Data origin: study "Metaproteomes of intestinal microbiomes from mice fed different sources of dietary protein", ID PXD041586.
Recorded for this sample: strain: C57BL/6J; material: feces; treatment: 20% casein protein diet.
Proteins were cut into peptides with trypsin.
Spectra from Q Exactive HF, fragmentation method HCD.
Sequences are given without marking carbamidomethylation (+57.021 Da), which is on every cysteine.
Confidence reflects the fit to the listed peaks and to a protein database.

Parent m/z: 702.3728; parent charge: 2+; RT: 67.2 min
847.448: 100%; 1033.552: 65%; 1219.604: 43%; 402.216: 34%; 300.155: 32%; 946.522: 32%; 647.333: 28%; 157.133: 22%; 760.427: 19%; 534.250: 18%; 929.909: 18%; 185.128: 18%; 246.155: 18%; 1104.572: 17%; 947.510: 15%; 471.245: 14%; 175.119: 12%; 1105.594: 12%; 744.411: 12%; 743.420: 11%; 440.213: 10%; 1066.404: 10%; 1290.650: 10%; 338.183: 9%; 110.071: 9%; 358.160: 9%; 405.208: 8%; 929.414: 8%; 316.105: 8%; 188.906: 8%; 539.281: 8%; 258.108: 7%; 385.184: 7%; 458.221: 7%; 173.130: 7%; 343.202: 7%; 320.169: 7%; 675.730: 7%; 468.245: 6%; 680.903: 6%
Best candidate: LADAM[Oxidation]VIWIEAR (0.95)
Molecular formula: C63H102N16O18S; Mass error: +2.3 ppm; Explained intensity: 35%; Backbone bonds with an ion: 6 of 11; Observed mass: 1402.731 Da; Stretches of unproven order: M5-E10
Fragment ions:
157.133  a_2
175.119  y_1
185.128  b_2
246.155  y_2
258.108  internal ADA
300.155  b_3
1033.552  y_8
1104.572  y_9
1219.604  y_10
1290.650  y_11